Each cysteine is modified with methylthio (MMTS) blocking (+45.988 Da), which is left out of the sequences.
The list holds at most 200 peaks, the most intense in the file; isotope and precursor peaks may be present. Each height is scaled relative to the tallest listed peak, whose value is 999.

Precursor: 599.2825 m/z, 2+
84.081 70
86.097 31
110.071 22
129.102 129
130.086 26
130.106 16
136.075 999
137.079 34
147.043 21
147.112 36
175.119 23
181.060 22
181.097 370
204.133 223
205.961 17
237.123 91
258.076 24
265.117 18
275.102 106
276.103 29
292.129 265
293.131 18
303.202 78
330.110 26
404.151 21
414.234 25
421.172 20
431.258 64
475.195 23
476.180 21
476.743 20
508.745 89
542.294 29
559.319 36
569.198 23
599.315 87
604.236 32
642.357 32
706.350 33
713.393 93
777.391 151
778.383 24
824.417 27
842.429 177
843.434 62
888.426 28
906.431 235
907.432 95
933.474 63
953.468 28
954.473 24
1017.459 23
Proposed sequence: YQEAM[Oxidation]QQVGK [0.99]
Elemental formula: C50H80N14O18S | Monoisotopic mass: 1196.5496 Da | Precursor error: +0.7 ppm | Matched intensity: 76% | Backbone bonds with an ion: 8 of 9 | Protein match: GPN-loop GTPase 1 (NPA3, P47122) | Residues: 360-369 | Measured neutral mass: 1196.550 Da | Stretches of unproven order: Y1-Q2
Ion assignments:
147.112	y1
204.133	y2
303.202	y3
431.258	y4
559.319	y5
706.350	y6
777.391	y7
906.431	y8
292.129	b2
421.172	b3
129.102	y1-H2O
130.086	y1-NH3
414.234	y4-NH3
542.294	y5-NH3
642.357	y6-CH4SO
713.393	y7-CH4SO
842.429	y8-CH4SO
888.426	y8-H2O
1017.459	y9-NH3
508.745	y9-H2O(2+)
275.102	b2-NH3
475.195	internal AM[Oxidation]QQ
476.180	internal QEAM[Oxidation]
84.081	imm K-NH3
136.075	imm Y
130.106	y1-H2O+i
137.079	imm Y+i
276.103	b2-NH3+i
293.131	b2+i
843.434	y8-CH4SO+i
907.432	y8+i

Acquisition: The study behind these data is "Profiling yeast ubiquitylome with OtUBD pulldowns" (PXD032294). Taxonomy: Saccharomyces cerevisiae. The proteins had been digested by trypsin. The instrument was Q Exactive.